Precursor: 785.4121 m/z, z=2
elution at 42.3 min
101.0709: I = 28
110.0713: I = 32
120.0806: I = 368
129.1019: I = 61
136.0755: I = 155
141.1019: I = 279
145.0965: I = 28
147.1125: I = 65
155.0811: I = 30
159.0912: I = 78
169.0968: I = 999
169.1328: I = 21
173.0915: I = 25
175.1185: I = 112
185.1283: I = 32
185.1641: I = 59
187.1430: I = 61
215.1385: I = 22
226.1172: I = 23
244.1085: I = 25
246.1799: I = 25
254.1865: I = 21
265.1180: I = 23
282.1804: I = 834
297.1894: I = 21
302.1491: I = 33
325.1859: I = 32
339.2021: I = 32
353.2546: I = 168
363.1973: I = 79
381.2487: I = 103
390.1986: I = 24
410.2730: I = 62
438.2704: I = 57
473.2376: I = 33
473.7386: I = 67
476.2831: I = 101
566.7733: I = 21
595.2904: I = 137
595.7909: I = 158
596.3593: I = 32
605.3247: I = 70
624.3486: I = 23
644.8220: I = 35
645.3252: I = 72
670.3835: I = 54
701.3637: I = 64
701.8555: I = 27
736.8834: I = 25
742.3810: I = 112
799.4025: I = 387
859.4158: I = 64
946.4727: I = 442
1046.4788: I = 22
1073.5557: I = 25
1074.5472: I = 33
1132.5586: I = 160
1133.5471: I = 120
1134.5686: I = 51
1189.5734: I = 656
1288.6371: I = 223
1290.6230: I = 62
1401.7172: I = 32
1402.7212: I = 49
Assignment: PALVGWFGHELSTR (firm, 99%)
Mods: none | Chemical formula: C73H108N20O19 | Error: -0.2 ppm | Source protein: Kynureninase (KYNU, Q16719) | Location: 300-313 | Protein's organism: Homo sapiens | Neutral mass: 1568.810 Da
Annotation:
imm H 110.0713
imm F 120.0806
a2 141.1019
imm W 159.0912
b2 169.0968
y1 175.1185
int AL 185.1283
int GW 244.1085
a3 254.1865
b3 282.1804
a4 353.2546
y3 363.1973
b4 381.2487
a5 410.2730
b5 438.2704
y8++ 473.7386
y4 476.2831
y9++ 566.7733
y10++ 595.2904
y10++ isotope 595.7909
y5 605.3247
b6 624.3486
y11++ 644.8220
y12++ 701.3637
y13++ 736.8834
y6 742.3810
y7 799.4025
y8 946.4727
y9 1132.5586
y10 1189.5734
y11 1288.6371
y12 1401.7172
y12 isotope 1402.7212

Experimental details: Origin (species): Homo sapiens. Fragmentation mode: HCD.